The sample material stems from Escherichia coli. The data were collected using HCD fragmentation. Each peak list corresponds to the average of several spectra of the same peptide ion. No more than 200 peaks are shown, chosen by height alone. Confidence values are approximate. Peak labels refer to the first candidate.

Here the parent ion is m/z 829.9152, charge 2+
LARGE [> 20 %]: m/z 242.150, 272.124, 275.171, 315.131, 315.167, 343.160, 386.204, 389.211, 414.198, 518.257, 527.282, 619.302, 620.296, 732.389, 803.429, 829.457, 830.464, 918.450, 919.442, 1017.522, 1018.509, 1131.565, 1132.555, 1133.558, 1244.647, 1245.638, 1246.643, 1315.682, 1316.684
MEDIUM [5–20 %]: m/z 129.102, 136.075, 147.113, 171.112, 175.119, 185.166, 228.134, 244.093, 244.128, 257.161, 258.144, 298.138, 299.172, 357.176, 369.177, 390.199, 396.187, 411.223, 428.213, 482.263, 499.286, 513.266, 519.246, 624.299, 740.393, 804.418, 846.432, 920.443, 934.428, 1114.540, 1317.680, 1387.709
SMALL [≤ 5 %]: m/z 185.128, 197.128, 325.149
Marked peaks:
y1+ +K: 147.113
y2+ +Q: 275.171
y3+ +N: 389.211
y4+ +E: 518.257
y5+ +T: 619.302
y6+ +L: 732.389
y7+ +A: 803.429
y8+ +D: 918.450
y9+ +V: 1017.522
y11+ +LN[Deamidated]: 1245.638
y13+ +AA: 1387.709
b3+ +GDV: 272.124
b4+ +A: 343.160
b5+ +A: 414.198
b6+ +L: 527.282
y1-H2O+: 129.102
y2-H2O+: 257.161
y2-NH3+: 258.144
y10-H2O+: 1114.540
b4-H2O+: 325.149
b5-H2O+: 396.187
b7-H2O+: 624.299
a3+: 244.128
a4+: 315.167
a5+: 386.204
a6+: 499.286
internal-VA: 171.112
internal-AL: 185.128
internal-VAA: 242.150
internal-EN: 244.093
internal-DVAA: 357.176
y5+ M+1: 620.296
y7+ M+1: 804.418
y8+ M+1: 919.442
y8+ M+2: 920.443
y9+ M+1: 1018.509
y11+ M+1: 1246.643
Putative IDs: {"GDVAALN[Deamidated]VDALTENQK": "99%"}
PTMs: deamidation on N7
Monoisotopic mass: 1657.8159 Da
Explained intensity: 58%
Bonds covered: 13 of 15
From protein: Leucine--tRNA ligase (leuS, P07813)
Position in protein: 684-699
Species: Escherichia coli